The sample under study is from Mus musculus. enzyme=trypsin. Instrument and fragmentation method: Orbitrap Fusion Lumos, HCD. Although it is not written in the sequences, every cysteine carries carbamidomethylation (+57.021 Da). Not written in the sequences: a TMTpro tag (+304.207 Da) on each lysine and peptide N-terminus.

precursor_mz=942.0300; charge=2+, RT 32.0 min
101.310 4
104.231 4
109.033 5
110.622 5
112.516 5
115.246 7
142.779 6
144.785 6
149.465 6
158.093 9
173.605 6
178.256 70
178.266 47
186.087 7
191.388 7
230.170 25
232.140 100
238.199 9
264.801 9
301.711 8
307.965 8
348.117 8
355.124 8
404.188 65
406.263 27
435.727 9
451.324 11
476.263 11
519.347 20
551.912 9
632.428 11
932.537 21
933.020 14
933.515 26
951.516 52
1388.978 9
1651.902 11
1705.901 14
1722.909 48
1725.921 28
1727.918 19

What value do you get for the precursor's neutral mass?
Subtract 1.00728 from the m/z and multiply the result by 2: 1882.045 Da.

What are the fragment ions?
232.140 (y2+), 404.188 (y4+), 951.516 (y6+), 476.263 (y6++), 406.263 (b1+), 519.347 (b2+), 632.428 (b3+), 932.537 (b6+), 1651.902 (b10+), 158.093 (y1-NH3+), 933.020 (prec-H2O++), 933.515 (prec-NH3++), 186.087 (internal-NA)

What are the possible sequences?
TIINADKDGDGR
Confidence: 99%
Alternatives: -

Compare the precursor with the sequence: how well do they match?
The deviation from the calculated m/z of 942.0275 is +2.6 ppm.